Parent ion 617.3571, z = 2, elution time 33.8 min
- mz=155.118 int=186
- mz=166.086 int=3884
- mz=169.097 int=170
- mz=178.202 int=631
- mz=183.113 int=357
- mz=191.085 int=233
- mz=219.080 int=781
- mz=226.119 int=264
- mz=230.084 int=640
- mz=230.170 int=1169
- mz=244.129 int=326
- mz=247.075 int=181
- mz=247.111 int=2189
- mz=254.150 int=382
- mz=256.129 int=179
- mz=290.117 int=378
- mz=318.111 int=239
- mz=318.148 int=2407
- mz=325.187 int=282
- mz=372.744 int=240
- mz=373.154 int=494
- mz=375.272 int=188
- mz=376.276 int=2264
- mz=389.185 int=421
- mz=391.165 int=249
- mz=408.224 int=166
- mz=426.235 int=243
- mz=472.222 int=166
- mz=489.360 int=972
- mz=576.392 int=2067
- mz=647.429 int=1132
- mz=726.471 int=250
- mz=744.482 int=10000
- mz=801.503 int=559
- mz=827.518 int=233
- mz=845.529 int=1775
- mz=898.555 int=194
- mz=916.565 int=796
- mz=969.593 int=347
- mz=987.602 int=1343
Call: VM[Oxidation]AATPASLK[TMT6plex], probability 99%
Theoretical neutral mass: 1232.7001 Da
Explained intensity: 82%
Protein: CAP-Gly domain-containing linker protein 1 (Clip1, Q922J3)
Fragment assignments: PA internal = 169.097, b2-CH4SO = 183.113, M[Oxidation]A-CO internal = 191.085, M[Oxidation]A internal = 219.080, AAT-H2O internal = 226.119, intact tag = 230.170, AAT internal = 244.129, b2 = 247.111, b3-CH4SO = 254.150, PAS internal = 256.129, M[Oxidation]AA internal = 290.117, b3 = 318.148, b4-CH4SO = 325.187, y5^2+ = 372.744, y1 = 376.276, b4 = 389.185, M[Oxidation]AAT internal = 391.165, b5-CH4SO = 426.235, b5-H2O = 472.222, y2 = 489.360, y3 = 576.392, y4 = 647.429, y5-H2O = 726.471, y5 = 744.482, y6-H2O = 827.518, y6 = 845.529, y7-H2O = 898.555, y7 = 916.565, y8-H2O = 969.593, y8 = 987.602

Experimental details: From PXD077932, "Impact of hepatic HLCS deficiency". Sample source (organism): Mus musculus. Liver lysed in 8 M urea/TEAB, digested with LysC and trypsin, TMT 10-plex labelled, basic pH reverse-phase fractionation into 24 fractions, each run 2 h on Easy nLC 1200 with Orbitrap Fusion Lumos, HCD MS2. Digestion of the proteins employed trypsin. How were the spectra acquired? On Orbitrap Fusion Lumos, using HCD.